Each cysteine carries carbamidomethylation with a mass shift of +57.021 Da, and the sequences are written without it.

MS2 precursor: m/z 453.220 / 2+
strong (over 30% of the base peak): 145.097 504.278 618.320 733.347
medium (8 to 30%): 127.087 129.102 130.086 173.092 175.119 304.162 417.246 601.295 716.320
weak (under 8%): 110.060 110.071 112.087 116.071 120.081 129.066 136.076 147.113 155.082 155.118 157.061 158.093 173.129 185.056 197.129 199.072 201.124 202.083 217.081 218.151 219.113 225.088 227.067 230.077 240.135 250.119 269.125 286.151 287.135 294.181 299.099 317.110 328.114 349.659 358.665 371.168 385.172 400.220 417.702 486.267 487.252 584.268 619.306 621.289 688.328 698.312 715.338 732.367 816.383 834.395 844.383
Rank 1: ATN(deam)NSLER
Reliability: 75%
Other contenders: ATNN(deam)SLER, probability 25%
These differ only in where the modification sits.
From protein: Ubiquitin carboxyl-terminal hydrolase 5 (USP5, P45974); Organism: Homo sapiens; Measured neutral mass: 904.425 Da
What each peak is (best match): 175.119 y1; 304.162 y2; 417.246 y3; 504.278 y4; 618.320 y5; 733.347 y6; 834.395 y7; 417.702 y7^2+; 173.092 b2; 158.093 y1-NH3; 286.151 y2-H2O; 287.135 y2-NH3; 400.220 y3-NH3; 486.267 y4-H2O; 487.252 y4-NH3; 601.295 y5-NH3; 715.338 y6-H2O; 716.320 y6-NH3; 358.665 y6-NH3^2+; 816.383 y7-H2O; 155.082 b2-H2O; 584.268 b6-H2O; 145.097 a2; 173.129 int. SL-CO; 199.072 int. TN(deam)-H2O; 201.124 int. SL; 202.083 int. NS; 217.081 int. TN(deam); 230.077 int. N(deam)N; 299.099 int. N(deam)NS-H2O; 317.110 int. N(deam)NS; 112.087 Imm-R-NH3

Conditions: The biological source of the sample is Homo sapiens. The sample: clinical group: histologically normal; time: adult; material: ovary; extract: SDS-PAGE gel protein fractionation; method: gel fractionation, LTQ Orbitrap Elite; fraction: 09. Digestion enzyme: trypsin. The fragments were produced by HCD.